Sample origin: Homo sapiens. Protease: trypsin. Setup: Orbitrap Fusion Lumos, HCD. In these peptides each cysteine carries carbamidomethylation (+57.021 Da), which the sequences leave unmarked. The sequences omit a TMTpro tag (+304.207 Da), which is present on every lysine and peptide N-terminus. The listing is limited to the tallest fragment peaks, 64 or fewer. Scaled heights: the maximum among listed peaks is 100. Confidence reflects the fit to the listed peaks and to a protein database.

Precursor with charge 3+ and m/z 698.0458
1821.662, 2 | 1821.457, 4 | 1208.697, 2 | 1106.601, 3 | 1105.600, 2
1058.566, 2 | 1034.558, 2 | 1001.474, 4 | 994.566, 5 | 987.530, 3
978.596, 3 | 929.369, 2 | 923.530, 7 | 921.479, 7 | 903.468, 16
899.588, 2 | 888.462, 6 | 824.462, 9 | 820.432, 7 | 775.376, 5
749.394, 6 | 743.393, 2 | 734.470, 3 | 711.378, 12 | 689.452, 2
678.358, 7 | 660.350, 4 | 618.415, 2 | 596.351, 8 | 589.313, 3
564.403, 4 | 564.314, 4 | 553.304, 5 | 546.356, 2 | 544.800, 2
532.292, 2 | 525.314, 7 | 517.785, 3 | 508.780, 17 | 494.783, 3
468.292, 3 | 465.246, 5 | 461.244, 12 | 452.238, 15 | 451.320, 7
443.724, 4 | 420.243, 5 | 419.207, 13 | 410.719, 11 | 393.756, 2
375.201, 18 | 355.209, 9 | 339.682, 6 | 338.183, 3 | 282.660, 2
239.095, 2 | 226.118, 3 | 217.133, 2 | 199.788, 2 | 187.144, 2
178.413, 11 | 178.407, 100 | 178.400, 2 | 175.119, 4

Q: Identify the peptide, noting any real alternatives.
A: CVNAATLAVLDAGIPM(ox)R (confidence 98%)

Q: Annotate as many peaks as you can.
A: y1+ (175.12); y3-CH4SO+ (355.21); y3+ (419.21); b1+ (465.25); y4-CH4SO+ (468.29); y5-CH4SO+ (525.31); y4+ (532.29); b2+ (564.31); y5+ (589.31); y6-CH4SO+ (596.35); y6+ (660.35); b3+ (678.36); y7-CH4SO+ (711.38); b4+ (749.39); y7+ (775.38); b5+ (820.43); y8-CH4SO+ (824.46); y8+ (888.46); b6-H2O+ (903.47); b6+ (921.48); y9-CH4SO+ (923.53); y9+ (987.53); y10-CH4SO+ (994.57); b7+ (1034.56); y10+ (1058.57); b8+ (1105.60); b8+ M+1 (1106.60); y12-CH4SO+ (1208.70)

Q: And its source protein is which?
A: Exosome complex component RRP41 (EXOSC4, Q9NPD3), residues 138 to 154.

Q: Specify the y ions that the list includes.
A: y1, y3, y4, y5, y6, y7, y8, y9 and y10.